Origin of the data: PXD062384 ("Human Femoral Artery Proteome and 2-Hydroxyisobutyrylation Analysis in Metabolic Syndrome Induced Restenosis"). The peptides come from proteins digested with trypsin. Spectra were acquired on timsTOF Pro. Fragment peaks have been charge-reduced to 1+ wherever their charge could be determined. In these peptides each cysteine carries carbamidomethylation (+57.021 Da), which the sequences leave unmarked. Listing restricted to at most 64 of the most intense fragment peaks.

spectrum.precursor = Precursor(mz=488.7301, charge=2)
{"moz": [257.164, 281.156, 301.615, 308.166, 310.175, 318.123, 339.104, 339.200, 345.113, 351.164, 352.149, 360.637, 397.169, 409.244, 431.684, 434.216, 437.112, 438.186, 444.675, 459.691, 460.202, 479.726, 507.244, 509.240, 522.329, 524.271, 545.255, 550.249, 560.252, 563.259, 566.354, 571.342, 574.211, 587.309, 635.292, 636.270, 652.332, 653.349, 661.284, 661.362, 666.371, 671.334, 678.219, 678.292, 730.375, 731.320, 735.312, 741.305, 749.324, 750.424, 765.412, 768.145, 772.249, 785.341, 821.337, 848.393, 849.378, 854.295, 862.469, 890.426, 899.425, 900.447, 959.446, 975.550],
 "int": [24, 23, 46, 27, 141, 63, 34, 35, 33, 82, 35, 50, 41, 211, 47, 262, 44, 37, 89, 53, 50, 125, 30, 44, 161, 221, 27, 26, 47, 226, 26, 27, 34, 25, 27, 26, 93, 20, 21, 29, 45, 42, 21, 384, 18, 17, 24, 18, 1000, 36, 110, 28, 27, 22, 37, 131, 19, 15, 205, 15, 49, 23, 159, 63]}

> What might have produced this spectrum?
QVADEVCR
Confidence: secure, 99%

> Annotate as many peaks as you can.
434.22 (y3) | 563.26 (y4) | 678.29 (y5) | 749.32 (y6) | 848.39 (y7) | 318.12 (y2-NH3) | 545.26 (y4-H2O) | 731.32 (y6-H2O) | 281.16 (b3-H2O) | 397.17 (b4-NH3) | 479.73 (precursor-H2O^2+)